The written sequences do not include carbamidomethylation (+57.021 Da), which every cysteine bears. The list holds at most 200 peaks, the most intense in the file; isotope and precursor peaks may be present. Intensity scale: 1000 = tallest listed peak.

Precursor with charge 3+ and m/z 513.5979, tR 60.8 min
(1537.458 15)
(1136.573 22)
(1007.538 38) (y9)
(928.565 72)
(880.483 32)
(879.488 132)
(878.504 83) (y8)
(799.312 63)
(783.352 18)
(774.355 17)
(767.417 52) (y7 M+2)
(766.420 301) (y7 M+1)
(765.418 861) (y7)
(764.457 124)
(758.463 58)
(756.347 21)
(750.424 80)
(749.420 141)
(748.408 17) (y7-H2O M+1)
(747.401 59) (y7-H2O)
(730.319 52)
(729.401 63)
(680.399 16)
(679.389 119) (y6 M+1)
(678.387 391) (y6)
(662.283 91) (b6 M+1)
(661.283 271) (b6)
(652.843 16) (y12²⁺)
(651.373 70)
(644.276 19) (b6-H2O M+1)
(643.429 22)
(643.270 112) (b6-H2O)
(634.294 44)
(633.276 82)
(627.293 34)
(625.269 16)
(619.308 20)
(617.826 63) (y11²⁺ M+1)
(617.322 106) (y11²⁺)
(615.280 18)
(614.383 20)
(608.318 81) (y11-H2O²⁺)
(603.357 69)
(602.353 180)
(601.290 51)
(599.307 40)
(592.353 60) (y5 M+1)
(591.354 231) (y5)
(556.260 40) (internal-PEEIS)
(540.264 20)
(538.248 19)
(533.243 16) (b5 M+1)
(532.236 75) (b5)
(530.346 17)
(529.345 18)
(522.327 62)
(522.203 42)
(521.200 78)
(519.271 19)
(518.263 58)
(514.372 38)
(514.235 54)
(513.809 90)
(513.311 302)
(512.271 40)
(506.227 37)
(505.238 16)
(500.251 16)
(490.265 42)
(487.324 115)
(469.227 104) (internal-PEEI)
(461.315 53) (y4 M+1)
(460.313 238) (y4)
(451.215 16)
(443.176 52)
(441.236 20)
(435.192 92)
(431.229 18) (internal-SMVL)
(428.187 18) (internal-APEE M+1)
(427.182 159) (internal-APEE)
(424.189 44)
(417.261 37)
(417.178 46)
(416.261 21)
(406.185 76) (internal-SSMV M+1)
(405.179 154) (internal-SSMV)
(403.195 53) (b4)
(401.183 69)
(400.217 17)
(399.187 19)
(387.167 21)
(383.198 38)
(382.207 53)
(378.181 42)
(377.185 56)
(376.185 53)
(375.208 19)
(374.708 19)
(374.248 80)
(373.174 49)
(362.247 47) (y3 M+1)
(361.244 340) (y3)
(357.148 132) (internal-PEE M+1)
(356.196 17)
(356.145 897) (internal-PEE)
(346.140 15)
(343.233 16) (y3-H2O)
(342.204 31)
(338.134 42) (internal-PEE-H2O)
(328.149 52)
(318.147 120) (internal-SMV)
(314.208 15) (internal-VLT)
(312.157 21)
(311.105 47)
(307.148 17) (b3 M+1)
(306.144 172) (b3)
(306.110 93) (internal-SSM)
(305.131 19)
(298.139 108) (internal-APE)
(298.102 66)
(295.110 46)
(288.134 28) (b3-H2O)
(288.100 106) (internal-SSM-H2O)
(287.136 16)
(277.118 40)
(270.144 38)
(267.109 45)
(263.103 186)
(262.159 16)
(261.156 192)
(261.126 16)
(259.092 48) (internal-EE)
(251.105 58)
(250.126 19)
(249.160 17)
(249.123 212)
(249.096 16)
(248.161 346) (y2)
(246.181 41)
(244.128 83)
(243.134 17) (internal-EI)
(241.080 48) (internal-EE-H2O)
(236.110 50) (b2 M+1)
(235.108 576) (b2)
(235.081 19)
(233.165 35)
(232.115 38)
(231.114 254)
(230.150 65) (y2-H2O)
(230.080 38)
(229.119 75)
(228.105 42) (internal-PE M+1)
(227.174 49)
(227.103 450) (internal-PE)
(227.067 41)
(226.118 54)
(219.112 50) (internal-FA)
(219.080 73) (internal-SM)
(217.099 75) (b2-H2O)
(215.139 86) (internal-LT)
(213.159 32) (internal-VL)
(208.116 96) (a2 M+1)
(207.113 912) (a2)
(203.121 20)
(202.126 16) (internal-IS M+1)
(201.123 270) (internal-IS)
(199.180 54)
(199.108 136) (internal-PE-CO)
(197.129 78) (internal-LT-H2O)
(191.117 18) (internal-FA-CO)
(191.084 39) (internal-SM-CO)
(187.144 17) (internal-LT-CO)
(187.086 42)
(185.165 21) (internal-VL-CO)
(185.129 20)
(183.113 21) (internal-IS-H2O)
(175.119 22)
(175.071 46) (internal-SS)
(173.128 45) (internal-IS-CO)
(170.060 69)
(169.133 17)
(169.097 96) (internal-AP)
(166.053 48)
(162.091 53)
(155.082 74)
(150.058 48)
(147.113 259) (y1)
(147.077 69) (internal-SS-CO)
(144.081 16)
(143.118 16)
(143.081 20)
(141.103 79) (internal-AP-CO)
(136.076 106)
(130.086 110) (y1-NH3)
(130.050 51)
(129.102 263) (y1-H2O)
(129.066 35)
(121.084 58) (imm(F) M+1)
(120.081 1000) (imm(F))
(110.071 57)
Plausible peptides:
1. SFAPEEISSMVLTK (confidence 0.99)
Calculated monoisotopic mass: 1537.7698 Da | Error: +1.3 ppm | Bonds covered: 12 of 13 | Taxon: Psylliodes chrysocephalus

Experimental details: The sample is from Psylliodes chrysocephalus. The sample: material: whole body, adult females (pool of 4). Enzyme: trypsin. The spectra come from Q Exactive, and fragmentation was by HCD.